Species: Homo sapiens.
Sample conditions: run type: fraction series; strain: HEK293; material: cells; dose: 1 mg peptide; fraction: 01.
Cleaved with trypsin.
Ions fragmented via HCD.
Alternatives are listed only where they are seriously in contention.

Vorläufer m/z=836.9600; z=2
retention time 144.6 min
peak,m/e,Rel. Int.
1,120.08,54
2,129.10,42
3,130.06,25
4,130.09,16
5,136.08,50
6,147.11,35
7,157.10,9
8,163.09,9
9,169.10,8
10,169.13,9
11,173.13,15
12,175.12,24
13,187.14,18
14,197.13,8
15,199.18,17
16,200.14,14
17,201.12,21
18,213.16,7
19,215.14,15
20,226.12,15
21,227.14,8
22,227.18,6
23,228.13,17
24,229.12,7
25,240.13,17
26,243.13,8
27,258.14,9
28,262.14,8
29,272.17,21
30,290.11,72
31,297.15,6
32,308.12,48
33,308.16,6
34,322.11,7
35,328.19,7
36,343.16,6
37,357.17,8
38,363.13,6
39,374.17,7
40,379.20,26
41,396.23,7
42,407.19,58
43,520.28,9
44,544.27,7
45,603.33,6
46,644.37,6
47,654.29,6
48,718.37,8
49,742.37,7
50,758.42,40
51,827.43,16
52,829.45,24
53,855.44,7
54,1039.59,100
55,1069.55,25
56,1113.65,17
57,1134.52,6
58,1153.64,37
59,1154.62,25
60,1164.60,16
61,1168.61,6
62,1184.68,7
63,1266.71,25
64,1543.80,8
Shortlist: {"(carb)-TYVLNPLAPEFIPR": "strong"}
Theoretical neutral mass: 1671.8984 Da | Matched intensity: 55% | Backbone bonds with an ion: 8 of 13 | Protein match: Probable helicase with zinc finger domain (HELZ, P42694) | Residues: 1097-1110
Annotation:
imm F	120.08
imm Y	136.08
int(AP)	169.10
y1	175.12
int(LN-CO)	200.14
int(VL)	213.16
int(LN)	228.13
y2	272.17
b2-H2O	290.11
b2	308.12
int(PEF)	374.17
a3	379.20
b3	407.19
b4	520.28
y6	758.42
b7-NH3	827.43
y7	829.45
y9	1039.59
y10	1153.64
y11	1266.71